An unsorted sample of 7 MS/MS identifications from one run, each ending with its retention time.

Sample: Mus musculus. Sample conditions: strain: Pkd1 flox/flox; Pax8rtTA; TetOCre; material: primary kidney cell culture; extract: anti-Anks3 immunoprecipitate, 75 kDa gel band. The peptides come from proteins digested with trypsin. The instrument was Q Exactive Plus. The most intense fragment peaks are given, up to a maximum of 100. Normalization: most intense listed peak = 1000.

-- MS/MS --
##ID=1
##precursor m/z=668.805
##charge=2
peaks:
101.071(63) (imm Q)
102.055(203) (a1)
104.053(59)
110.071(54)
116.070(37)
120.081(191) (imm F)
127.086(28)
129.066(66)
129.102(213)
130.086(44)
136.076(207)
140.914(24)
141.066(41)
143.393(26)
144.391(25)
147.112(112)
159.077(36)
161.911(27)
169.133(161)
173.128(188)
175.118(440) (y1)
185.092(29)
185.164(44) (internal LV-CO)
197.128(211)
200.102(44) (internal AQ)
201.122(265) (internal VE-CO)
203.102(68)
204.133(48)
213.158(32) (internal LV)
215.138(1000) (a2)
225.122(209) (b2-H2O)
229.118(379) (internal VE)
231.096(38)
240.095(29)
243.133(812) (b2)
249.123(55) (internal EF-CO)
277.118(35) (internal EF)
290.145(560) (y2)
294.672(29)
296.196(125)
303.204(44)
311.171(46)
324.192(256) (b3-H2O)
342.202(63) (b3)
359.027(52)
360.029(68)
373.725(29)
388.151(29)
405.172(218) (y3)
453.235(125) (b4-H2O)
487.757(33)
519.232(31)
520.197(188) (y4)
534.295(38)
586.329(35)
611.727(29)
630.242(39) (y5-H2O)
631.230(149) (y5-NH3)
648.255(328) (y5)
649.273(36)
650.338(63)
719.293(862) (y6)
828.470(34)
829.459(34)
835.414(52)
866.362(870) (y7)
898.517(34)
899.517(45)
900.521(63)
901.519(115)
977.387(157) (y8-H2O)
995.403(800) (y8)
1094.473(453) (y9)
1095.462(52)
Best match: ELVEFAQDDDR
Certainty: 99%
RT: 72.1 min

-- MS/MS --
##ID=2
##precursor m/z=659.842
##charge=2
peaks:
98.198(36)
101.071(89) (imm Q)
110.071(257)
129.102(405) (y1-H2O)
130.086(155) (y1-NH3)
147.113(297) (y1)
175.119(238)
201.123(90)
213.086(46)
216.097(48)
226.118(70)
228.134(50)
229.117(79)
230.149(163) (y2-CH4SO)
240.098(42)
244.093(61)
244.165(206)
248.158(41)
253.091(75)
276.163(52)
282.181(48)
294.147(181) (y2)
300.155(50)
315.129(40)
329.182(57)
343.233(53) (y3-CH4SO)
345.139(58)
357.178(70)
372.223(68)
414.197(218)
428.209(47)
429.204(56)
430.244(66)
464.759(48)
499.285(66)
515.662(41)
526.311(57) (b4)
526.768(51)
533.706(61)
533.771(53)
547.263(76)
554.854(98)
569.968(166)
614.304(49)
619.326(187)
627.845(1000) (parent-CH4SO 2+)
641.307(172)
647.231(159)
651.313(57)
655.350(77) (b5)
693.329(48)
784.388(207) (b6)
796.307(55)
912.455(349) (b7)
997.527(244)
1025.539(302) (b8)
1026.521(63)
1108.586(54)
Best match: RQLQEEQLM[Oxidation]K
Certainty: 99%
RT: 33.6 min

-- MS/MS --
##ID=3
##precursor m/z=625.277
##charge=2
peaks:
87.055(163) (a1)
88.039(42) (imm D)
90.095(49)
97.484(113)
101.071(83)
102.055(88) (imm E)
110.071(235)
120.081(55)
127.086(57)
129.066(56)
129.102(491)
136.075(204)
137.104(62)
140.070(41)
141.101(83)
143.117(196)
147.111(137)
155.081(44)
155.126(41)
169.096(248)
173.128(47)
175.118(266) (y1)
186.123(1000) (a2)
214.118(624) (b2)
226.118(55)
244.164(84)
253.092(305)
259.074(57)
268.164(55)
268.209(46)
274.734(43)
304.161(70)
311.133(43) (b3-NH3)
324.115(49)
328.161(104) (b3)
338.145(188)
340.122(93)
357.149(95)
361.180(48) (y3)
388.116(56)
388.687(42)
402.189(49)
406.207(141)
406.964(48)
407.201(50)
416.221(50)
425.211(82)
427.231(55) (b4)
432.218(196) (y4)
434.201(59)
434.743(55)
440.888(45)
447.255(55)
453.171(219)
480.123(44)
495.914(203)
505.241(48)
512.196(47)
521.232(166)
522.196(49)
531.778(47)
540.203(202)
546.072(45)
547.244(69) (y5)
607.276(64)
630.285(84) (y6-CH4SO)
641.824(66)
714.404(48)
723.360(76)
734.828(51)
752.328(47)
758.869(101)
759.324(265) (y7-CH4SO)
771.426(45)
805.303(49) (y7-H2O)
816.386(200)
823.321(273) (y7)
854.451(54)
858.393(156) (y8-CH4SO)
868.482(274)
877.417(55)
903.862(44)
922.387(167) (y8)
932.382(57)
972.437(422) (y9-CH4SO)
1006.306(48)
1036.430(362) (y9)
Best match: NVNVEM[Oxidation]DAADR
Certainty: 99%
RT: 37.9 min

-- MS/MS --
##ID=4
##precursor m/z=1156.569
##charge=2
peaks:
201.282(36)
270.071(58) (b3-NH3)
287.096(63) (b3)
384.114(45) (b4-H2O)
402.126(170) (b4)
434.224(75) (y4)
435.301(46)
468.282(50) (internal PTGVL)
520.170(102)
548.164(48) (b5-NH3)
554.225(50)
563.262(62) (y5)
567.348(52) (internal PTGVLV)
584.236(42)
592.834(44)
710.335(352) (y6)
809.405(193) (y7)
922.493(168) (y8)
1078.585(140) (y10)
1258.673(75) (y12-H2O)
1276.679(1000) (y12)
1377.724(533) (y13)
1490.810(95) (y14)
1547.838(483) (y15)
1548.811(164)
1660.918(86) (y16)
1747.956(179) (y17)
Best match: DGNDYSLGLTPTGVLVFEGETK
Certainty: 99%
RT: 149.5 min

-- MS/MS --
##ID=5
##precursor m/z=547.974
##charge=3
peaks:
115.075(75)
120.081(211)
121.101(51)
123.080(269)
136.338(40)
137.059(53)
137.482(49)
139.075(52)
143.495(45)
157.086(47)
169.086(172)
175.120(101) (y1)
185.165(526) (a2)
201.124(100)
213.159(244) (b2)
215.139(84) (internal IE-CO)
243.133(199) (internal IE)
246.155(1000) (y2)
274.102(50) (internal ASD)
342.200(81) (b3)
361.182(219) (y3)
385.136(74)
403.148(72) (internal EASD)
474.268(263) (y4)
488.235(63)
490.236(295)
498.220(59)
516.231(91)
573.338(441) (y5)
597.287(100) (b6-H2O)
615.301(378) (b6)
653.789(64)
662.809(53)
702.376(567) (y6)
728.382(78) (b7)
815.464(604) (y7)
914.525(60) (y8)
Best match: VIEASDIVLEVLDAR
Certainty: 99%
RT: 159.7 min

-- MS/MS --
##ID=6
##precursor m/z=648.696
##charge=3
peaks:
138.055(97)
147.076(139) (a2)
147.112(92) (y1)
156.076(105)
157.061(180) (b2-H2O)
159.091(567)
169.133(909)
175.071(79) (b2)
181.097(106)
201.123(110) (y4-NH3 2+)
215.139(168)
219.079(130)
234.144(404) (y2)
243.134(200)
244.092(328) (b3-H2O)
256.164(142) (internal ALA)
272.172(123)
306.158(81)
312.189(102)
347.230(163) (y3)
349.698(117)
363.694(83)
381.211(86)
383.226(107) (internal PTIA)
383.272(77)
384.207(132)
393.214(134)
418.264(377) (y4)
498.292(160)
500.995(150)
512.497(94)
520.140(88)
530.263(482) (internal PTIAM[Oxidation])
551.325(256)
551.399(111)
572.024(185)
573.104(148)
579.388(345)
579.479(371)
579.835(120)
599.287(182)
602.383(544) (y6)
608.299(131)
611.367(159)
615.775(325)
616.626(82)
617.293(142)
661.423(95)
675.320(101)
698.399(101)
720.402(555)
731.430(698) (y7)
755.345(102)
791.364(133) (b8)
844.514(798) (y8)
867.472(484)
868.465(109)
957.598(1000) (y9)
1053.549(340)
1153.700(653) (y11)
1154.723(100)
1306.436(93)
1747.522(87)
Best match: SSSPTIAM[Oxidation]PVLLEALALSK
Certainty: 99%
RT: 156.6 min

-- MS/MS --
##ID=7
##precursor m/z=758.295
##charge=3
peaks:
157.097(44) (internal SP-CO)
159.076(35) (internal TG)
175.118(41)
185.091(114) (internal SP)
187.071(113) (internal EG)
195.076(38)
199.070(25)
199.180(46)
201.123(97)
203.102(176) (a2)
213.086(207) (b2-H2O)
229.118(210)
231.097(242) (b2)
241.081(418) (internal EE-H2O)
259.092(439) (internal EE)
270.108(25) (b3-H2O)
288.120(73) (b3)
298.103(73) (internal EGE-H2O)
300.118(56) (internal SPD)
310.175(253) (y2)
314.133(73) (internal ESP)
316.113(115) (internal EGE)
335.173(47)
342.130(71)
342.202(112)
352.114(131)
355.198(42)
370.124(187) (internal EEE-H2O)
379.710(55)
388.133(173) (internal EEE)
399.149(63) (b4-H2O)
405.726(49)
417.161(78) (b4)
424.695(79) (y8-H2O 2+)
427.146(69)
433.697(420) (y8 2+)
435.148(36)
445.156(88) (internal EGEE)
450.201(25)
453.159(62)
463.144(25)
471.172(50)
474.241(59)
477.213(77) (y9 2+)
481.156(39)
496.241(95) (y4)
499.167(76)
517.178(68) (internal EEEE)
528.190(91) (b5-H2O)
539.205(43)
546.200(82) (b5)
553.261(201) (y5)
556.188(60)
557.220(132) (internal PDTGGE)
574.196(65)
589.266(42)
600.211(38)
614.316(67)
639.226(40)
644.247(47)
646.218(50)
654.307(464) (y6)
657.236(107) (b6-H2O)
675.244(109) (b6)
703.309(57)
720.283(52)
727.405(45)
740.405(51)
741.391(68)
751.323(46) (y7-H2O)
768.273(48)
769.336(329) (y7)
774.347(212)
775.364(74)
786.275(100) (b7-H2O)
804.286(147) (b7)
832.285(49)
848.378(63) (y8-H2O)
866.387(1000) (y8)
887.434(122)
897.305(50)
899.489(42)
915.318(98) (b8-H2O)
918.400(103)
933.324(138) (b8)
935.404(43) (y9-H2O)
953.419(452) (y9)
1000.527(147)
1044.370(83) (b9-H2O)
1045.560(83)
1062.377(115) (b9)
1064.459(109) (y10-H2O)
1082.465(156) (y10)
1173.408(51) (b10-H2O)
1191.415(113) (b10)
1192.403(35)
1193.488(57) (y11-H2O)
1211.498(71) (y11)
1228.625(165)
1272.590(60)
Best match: TEGEEEEEEEESPDTGGEYK
Certainty: 99%
RT: 45.6 min